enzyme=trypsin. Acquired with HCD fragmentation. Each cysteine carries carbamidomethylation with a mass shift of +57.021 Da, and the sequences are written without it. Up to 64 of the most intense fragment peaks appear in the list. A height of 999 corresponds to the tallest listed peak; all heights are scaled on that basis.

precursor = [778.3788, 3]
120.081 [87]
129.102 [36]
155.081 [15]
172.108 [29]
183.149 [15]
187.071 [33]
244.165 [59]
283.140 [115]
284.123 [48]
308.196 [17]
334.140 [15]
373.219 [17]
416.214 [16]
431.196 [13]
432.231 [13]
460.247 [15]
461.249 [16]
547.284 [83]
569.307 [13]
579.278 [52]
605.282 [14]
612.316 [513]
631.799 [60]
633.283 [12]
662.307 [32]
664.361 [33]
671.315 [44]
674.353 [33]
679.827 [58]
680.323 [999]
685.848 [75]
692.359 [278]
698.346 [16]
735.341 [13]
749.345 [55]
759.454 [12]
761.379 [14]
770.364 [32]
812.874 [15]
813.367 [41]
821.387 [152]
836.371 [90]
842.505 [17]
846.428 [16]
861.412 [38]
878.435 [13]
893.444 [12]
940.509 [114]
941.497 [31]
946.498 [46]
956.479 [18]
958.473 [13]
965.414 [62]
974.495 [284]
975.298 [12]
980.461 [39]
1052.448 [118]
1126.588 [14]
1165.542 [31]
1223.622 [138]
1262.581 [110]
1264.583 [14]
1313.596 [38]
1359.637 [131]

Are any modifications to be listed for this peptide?
Yes, deamidation on Q14.

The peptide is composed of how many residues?
The peptide is 22 residues long.

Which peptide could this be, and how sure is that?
{"TGKEYIPGQPPLSQ(deam)SSDSSPTR": "99%"}

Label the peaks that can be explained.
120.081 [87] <n/a>
129.102 [36] <n/a>
155.081 [15] <int PG>
172.108 [29] <n/a>
183.149 [15] <n/a>
187.071 [33] <n/a>
244.165 [59] <n/a>
283.140 [115] <int PGQ>
284.123 [48] <n/a>
308.196 [17] <int PPL>
334.140 [15] <n/a>
373.219 [17] <y3+>
416.214 [16] <b4+>
431.196 [13] <n/a>
432.231 [13] <n/a>
460.247 [15] <y4+>
461.249 [16] <n/a>
547.284 [83] <y5+>
569.307 [13] <n/a>
579.278 [52] <b5+>
605.282 [14] <n/a>
612.316 [513] <n/a>
631.799 [60] <y12++>
633.283 [12] <n/a>
662.307 [32] <y6+>
664.361 [33] <a6+>
671.315 [44] <y13-H2O++>
674.353 [33] <b6-H2O+>
679.827 [58] <n/a>
680.323 [999] <y13++>
685.848 [75] <n/a>
692.359 [278] <b6+>
698.346 [16] <n/a>
735.341 [13] <y14-H2O++>
749.345 [55] <y7+>
759.454 [12] <n/a>
761.379 [14] <n/a>
770.364 [32] <n/a>
812.874 [15] <y16-NH3++>
813.367 [41] <n/a>
821.387 [152] <y16++>
836.371 [90] <y8+>
842.505 [17] <n/a>
846.428 [16] <b8+>
861.412 [38] <n/a>
878.435 [13] <n/a>
893.444 [12] <n/a>
940.509 [114] <n/a>
941.497 [31] <n/a>
946.498 [46] <a9+>
956.479 [18] <b9-H2O+>
958.473 [13] <n/a>
965.414 [62] <y9+>
974.495 [284] <b9+>
975.298 [12] <n/a>
980.461 [39] <n/a>
1052.448 [118] <y10+>
1126.588 [14] <n/a>
1165.542 [31] <y11+>
1223.622 [138] <n/a>
1262.581 [110] <y12+>
1264.583 [14] <n/a>
1313.596 [38] <n/a>
1359.637 [131] <y13+>